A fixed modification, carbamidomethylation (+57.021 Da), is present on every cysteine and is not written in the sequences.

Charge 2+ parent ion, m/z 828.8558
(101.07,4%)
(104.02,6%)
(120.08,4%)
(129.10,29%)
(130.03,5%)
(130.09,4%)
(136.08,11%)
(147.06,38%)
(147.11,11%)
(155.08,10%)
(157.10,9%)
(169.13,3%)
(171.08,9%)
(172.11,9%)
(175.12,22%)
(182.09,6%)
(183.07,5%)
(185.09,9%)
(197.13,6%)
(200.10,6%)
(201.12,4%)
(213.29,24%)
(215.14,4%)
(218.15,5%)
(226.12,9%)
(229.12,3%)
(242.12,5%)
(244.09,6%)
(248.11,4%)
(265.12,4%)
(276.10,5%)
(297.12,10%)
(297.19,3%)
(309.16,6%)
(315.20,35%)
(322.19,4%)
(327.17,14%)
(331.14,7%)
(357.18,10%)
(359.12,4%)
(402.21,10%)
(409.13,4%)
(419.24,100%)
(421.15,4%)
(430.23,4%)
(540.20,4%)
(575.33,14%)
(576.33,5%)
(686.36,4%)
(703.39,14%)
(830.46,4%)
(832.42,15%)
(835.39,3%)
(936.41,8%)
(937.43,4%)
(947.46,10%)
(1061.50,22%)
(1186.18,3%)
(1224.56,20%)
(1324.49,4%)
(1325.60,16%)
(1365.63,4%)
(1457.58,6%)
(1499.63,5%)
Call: QANEDYTEEFDPAK [0.90]
PTMs: none | Molecular formula: C71H101N17O29 | Calculated monoisotopic mass: 1655.6951 Da | Backbone bonds with an ion: 6 of 13 | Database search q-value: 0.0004 | Order not shown by the fragments: Q1-A2, N3-T7, E8-F10
Fragment ions: y1 at 147.11, y2 at 218.15, y3 at 315.20, y4 at 430.23, y7 at 835.39, b2 at 200.10, y1-H2O at 129.10, y1-NH3 at 130.09, y2-NH3 at 201.12, y3-H2O at 297.19, b2-H2O at 182.09, b2-NH3 at 183.07, b3-NH3 at 297.12, b11-H2O at 1324.49, a1 at 101.07, a2 at 172.11, int. NED at 359.12, imm(F) at 120.08, imm(Y) at 136.08

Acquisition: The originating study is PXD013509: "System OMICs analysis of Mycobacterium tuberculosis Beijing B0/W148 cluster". The sample material stems from Mycobacterium tuberculosis. The sample: material: cells; medium: Middlebrook 7H9 with OADC; extract: whole-cell lysate, in-gel trypsin digest. The enzyme used for digestion was trypsin. Data were collected on Q Exactive.